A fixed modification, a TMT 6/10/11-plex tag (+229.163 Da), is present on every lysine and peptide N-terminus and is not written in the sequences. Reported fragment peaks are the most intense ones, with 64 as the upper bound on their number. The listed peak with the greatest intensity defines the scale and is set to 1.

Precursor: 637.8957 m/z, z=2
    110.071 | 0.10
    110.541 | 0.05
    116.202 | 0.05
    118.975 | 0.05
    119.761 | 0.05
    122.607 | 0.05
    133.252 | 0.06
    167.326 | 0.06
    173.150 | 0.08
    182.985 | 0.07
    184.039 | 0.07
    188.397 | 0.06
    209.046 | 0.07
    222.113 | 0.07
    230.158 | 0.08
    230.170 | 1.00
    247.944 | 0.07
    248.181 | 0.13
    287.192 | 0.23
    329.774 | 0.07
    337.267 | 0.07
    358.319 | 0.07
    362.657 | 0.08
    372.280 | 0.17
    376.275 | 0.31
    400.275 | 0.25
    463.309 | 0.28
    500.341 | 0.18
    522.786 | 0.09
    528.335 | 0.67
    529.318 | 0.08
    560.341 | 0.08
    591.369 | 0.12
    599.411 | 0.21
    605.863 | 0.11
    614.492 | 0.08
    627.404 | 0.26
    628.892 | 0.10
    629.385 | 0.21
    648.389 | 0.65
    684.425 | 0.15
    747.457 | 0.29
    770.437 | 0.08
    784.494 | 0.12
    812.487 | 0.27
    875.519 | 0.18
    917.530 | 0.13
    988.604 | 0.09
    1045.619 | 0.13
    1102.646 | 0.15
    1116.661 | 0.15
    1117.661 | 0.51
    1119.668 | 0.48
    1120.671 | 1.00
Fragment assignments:
- whole tag, 230.170
- b1, 287.192
- a2, 372.280
- y1, 376.275
- b2, 400.275
- y2, 463.309
- a3, 500.341
- b3, 528.335
- y3, 591.369
- a4, 599.411
- b4, 627.404
- prec-H2O++, 628.892
- prec-NH3++, 629.385
- y4, 648.389
- b5, 684.425
- y5, 747.457
- a6, 784.494
- b6, 812.487
- y6, 875.519
- y7, 988.604
Rank 1: GLQVGQSK (99%)
Modified residues: only the fixed ones; Theoretical neutral mass: 1273.7760 Da; Share of listed intensity explained: 56%; Bonds covered: 7 of 7; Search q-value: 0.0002; Protein match: Transcription activation suppressor (TASOR, A0A8C0SRZ0); Measured neutral mass: 1273.777 Da

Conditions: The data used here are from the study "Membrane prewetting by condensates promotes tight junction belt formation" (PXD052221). Taxon: Canis lupus familiaris. Recorded for this sample: strain: MDCK-II. Peptides were produced with trypsin as the protease. Mass spectrometer used: Orbitrap Fusion Lumos.